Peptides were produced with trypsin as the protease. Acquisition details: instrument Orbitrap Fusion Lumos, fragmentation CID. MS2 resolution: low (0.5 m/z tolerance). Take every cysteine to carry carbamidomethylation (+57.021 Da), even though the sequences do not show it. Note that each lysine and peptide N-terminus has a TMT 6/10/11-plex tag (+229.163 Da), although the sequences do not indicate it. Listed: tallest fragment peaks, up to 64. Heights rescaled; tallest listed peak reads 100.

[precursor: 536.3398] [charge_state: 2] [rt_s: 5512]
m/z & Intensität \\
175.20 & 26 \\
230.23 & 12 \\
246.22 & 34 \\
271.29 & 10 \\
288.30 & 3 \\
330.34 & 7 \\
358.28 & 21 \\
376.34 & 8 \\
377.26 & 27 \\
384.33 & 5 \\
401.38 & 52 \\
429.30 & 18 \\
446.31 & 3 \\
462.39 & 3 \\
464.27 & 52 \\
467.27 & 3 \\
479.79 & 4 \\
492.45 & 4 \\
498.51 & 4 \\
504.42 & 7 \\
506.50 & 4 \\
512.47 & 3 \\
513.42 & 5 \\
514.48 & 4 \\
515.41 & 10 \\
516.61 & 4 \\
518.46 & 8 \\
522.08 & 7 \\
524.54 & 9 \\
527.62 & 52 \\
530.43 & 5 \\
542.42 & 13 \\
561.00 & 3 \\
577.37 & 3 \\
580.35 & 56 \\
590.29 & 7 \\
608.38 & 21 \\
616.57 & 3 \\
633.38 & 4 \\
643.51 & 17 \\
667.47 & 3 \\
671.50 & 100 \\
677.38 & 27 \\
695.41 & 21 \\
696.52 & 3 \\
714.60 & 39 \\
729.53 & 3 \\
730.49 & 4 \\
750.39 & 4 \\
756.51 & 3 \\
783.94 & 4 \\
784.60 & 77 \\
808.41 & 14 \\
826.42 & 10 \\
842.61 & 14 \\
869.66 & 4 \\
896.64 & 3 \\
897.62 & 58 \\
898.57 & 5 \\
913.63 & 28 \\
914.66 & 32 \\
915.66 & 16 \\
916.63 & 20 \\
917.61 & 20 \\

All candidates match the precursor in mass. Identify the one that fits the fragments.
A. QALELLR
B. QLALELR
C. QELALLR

A, which is QALELLR.

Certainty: 90%
Ion assignments: 175.20 y1 +R | 288.30 y2 +L | 530.43 y4 +EL | 643.51 y5 +L | 714.60 y6 +A | 358.28 b1 +Q | 429.30 b2 +A | 542.42 b3 +L | 671.50 b4 +E | 784.60 b5 +L | 897.62 b6 +L | 271.29 y2-17 | 384.33 y3-17 | 512.47 y4-18 | 513.42 y4-17 | 524.54 b3-18 | 330.34 a1 | 869.66 a6 | 401.38 y3 or a2 | 527.62 precursor-18^2 | 898.57 b6 13C